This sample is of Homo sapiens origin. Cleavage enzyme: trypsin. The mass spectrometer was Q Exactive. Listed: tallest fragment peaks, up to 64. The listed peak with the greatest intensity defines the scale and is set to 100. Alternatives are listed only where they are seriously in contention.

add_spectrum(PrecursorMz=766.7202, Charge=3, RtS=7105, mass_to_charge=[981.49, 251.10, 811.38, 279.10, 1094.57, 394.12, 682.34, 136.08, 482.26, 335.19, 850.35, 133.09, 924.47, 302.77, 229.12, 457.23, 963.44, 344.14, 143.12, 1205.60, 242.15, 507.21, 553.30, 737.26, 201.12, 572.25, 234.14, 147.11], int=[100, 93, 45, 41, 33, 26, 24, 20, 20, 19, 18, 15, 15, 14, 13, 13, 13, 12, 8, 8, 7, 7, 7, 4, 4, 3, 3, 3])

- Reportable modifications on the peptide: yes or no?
  Yes. To report: deamidation on N3 and deamidation on N5.

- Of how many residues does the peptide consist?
  A total of 20 residues.

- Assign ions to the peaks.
  y1 +K at 147.11, y2 +S at 234.14, y3 +T at 335.19, y4 +F at 482.26, y5 +A at 553.30, y6 +E at 682.34, y7 +E at 811.38, y8 +I at 924.47, y9 +G at 981.49, y10 +L at 1094.57, b2 +DY at 279.10, b3 +N(deam) at 394.12, b4 +L at 507.21, b6 +N(deam)D at 737.26, b7 +I at 850.35, b8 +L at 963.44, y11-NH3 at 1205.60, a2 at 251.10, internal N(deam)L-CO at 201.12, internal N(deam)L at 229.12, internal LQ at 242.15, internal N(deam)LN(deam) at 344.14, internal LN(deam)DI at 457.23, imm Y at 136.08

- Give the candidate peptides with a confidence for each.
  DYN(deam)LN(deam)DILLQLGIEEAFTSK [0.99]

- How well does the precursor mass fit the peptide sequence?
  Error in ppm: +3.2 (calculated m/z 766.7178).

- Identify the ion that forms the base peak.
  m/z 981.49, ion y9, the last 9 residues (GIEEAFTSK), charge 1+.

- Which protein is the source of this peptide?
  Alpha-1-antichymotrypsin (SERPINA3, P01011), residues 321 to 340.